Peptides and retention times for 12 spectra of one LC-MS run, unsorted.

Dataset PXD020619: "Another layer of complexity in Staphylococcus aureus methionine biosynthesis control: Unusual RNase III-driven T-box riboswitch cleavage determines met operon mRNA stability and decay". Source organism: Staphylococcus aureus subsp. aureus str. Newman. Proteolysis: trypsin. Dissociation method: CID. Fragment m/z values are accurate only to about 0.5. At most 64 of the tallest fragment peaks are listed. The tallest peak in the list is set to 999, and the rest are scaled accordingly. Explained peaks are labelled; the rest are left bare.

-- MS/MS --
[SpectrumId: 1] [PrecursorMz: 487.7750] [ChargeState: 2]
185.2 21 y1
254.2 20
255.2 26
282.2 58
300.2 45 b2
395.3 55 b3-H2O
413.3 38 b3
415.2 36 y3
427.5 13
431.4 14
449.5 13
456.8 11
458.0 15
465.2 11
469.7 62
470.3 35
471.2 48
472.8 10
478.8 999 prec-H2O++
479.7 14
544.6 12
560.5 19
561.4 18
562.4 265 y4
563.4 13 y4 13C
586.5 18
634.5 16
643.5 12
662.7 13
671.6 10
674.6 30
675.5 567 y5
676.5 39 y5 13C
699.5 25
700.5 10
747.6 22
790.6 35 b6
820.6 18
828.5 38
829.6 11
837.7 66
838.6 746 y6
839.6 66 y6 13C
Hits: {"K[Label:13C(6)15N(2)]YIFTER[Label:13C(6)15N(4)]": "99%"}
Retention time: 42.1 min

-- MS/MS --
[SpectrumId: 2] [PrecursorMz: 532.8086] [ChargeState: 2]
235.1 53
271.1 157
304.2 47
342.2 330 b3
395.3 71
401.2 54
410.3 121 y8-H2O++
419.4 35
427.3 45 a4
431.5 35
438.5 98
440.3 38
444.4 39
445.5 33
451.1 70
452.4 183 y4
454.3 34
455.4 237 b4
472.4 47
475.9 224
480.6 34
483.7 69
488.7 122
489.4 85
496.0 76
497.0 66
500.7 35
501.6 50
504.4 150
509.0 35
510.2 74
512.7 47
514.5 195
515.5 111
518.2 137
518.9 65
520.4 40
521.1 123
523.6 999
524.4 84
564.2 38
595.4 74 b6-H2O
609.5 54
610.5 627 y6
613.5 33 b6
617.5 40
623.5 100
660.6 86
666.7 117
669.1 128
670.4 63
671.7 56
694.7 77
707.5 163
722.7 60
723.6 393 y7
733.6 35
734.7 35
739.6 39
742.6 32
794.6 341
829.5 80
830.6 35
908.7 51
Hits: {"QVNLSAPAVR[Label:13C(6)15N(4)]": "98%"}
Retention time: 53.2 min

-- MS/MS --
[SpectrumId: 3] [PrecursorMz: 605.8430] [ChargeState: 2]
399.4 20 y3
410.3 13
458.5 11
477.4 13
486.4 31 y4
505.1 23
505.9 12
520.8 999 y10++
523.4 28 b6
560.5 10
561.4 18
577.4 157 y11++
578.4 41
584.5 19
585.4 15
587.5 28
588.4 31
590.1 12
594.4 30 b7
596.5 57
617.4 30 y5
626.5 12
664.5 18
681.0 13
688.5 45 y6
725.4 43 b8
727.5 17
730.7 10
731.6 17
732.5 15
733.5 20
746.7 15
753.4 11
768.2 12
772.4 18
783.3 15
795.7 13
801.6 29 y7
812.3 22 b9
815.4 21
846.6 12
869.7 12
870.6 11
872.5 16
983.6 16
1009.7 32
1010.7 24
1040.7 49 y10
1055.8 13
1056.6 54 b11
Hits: {"GIPAALAMSMIK[Label:13C(6)15N(2)]": "99%"}
Retention time: 105.0 min

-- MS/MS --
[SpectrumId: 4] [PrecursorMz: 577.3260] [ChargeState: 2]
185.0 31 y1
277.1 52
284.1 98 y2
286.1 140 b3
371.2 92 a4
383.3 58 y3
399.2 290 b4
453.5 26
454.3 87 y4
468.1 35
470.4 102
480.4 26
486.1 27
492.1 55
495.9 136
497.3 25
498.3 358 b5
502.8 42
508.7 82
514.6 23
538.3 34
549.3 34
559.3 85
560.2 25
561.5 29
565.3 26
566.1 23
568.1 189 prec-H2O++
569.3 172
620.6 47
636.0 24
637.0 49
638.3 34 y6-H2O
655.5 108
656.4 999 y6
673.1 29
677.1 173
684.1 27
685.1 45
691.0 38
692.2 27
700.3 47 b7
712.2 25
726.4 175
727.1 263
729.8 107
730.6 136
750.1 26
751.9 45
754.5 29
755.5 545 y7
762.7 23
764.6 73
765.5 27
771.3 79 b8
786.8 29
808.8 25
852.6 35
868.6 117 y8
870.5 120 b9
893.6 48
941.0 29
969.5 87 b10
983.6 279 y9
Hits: {"AVDLVSDAVVR[Label:13C(6)15N(4)]": "99%"}
Retention time: 77.6 min

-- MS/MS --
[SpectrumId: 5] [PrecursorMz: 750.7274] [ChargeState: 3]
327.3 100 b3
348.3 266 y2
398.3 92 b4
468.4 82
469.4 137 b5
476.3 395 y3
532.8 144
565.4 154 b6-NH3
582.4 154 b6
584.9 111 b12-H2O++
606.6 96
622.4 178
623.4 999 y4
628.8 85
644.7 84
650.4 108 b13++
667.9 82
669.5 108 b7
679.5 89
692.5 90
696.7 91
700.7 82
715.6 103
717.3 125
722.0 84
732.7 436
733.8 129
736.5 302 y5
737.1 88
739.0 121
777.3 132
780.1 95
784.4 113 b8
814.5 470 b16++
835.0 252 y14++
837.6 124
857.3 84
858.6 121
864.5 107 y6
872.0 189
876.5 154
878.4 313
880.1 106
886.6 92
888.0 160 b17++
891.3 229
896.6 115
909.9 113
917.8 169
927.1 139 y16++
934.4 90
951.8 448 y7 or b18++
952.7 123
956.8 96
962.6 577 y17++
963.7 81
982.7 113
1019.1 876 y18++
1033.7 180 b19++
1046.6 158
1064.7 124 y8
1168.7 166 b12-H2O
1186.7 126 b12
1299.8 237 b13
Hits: {"NVIAALSDSESVLSQLFQYR[Label:13C(6)15N(4)]": "99%"}
Retention time: 146.7 min

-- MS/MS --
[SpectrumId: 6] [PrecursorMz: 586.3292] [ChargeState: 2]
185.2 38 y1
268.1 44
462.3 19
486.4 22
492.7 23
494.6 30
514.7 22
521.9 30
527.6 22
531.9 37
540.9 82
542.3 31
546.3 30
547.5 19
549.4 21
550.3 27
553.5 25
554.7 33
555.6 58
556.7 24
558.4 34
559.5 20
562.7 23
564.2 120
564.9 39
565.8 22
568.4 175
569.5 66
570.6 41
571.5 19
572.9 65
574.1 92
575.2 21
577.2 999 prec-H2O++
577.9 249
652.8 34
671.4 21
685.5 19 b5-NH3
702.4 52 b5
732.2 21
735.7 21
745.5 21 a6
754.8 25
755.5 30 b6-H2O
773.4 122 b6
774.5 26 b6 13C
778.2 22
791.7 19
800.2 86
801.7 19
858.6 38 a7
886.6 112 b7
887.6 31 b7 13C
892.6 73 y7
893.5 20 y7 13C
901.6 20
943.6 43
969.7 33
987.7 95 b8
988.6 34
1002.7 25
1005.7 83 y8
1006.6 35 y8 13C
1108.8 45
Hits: {"R[Label:13C(6)15N(4)]IC[Carbamidomethyl]YVAITR[Label:13C(6)15N(4)]": "99%"}
Retention time: 47.4 min

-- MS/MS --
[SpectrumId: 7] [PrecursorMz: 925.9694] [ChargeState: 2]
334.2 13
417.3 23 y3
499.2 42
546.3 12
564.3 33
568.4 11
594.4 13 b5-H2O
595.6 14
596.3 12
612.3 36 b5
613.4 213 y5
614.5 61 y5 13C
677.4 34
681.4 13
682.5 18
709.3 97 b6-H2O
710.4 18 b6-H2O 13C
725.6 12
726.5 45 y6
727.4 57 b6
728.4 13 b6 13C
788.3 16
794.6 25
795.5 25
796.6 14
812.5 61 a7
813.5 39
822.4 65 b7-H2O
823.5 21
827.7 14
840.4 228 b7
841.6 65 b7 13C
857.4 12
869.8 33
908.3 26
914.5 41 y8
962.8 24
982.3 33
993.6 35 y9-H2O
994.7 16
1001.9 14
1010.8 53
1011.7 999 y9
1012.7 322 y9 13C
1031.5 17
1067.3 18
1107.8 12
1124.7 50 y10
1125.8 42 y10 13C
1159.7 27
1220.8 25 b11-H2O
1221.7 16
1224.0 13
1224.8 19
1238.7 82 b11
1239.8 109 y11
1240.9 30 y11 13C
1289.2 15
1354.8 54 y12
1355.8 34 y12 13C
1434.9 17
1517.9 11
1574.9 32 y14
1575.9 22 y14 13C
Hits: {"IYGYDDIPSTLPVFDK[Label:13C(6)15N(2)]": "99%"}
Retention time: 131.0 min

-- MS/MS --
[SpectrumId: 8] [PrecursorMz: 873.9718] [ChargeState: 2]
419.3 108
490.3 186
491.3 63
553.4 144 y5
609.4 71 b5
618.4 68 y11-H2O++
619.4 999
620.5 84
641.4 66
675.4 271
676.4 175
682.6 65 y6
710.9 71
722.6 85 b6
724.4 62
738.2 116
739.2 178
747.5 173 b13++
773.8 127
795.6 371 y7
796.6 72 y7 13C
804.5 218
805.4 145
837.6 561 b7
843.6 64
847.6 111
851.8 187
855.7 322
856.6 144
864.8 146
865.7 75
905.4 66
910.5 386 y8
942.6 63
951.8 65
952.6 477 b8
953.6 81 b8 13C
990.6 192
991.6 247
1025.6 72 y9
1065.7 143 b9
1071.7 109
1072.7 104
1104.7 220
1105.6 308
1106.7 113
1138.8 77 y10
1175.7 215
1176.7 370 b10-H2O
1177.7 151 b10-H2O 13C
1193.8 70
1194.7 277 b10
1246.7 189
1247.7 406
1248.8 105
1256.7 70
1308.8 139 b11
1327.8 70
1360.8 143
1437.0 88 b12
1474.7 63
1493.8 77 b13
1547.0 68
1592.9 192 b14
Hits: {"TILR[Label:13C(6)15N(4)]DIDDLENQGVK[Label:13C(6)15N(2)]": "99%"}
Retention time: 92.3 min

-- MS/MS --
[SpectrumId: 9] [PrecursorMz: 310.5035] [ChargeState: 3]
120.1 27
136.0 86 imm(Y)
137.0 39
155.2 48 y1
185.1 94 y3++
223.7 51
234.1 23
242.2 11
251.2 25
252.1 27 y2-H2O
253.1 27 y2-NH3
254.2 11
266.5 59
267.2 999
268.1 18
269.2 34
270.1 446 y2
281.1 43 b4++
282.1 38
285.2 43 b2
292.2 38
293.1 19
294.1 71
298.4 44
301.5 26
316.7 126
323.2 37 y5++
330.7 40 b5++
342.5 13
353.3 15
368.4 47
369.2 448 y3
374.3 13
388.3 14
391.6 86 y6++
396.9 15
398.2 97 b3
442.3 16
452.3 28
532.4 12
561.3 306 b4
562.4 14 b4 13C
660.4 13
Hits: {"FHLYVDK[Label:13C(6)15N(2)]": "99%"}
Retention time: 53.6 min

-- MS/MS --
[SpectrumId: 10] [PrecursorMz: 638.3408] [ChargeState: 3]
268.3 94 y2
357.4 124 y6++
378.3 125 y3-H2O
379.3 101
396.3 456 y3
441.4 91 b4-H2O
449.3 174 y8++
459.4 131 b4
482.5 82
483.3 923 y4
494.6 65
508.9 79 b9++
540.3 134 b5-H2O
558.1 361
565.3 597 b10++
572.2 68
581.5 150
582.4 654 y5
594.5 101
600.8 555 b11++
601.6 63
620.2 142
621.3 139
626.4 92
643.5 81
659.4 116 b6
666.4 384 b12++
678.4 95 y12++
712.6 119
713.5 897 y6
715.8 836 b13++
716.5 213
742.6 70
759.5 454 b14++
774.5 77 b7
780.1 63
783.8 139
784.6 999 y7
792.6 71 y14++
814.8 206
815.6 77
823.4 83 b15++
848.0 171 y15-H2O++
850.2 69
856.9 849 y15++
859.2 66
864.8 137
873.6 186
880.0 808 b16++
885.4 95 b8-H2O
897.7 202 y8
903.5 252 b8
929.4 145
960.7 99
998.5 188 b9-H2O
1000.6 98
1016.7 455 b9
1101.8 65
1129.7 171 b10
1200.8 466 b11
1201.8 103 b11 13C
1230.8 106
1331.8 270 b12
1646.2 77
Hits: {"SIEEVTDEILAMVSQIK[Label:13C(6)15N(2)]": "99%"}
Retention time: 151.9 min

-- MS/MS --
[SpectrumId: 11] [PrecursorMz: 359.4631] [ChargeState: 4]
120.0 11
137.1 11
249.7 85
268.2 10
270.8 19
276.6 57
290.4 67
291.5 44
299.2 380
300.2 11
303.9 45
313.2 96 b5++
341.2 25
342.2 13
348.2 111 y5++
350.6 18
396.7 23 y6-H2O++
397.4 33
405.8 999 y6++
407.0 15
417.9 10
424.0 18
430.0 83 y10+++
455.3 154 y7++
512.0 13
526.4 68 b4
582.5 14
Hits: {"FK[Label:13C(6)15N(2)]ELVDLFNK[Label:13C(6)15N(2)]R[Label:13C(6)15N(4)]": "99%"}
Retention time: 88.9 min

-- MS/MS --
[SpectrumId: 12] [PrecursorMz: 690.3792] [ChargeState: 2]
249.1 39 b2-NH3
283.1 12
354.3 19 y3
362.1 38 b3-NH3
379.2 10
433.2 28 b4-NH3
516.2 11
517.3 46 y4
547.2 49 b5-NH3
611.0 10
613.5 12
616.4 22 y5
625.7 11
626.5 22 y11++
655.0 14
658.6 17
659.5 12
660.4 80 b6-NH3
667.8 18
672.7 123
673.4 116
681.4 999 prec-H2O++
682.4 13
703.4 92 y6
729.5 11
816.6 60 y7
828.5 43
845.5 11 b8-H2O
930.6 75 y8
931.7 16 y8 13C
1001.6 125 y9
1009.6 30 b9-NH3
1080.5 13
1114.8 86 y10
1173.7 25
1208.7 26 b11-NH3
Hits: {"QHIANLSVYAQK[Label:13C(6)15N(2)]": "99%"}
Retention time: 48.8 min